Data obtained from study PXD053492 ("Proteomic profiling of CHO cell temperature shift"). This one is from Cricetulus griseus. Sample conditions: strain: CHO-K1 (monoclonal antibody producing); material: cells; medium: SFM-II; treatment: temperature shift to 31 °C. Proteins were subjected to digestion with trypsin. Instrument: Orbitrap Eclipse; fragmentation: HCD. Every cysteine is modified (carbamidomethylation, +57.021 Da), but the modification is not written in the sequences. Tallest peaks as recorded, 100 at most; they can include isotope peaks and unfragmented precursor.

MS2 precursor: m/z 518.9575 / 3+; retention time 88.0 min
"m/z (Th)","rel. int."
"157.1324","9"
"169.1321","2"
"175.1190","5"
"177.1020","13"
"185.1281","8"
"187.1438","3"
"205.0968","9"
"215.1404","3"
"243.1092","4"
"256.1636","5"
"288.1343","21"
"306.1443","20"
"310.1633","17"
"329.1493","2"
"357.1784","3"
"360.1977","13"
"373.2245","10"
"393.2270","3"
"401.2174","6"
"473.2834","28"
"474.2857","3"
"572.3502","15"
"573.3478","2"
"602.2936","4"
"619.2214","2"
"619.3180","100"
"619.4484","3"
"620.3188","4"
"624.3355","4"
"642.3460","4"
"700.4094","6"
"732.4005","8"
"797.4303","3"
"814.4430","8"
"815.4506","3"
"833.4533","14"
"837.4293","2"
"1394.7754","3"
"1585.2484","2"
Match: LAAVDATVNQVLANR
Probability: 99%
PTMs: none
Theoretical neutral mass: 1553.8526 Da
Mass error: -1.2 ppm
Matched intensity: 31%
Measured neutral mass: 1553.851 Da
Stretches of unproven order: L1-A2, V4-T7, A13-N14
Matched peaks: 157.1324 a2, 175.1190 y1, 185.1281 b2, 256.1636 b3, 357.1784 int(AAVD), 360.1977 y3, 473.2834 y4, 474.2857 y4 13C, 572.3502 y5, 624.3355 b7-H2O, 642.3460 b7, 700.4094 y6, 797.4303 y7-NH3, 814.4430 y7, 815.4506 y7 13C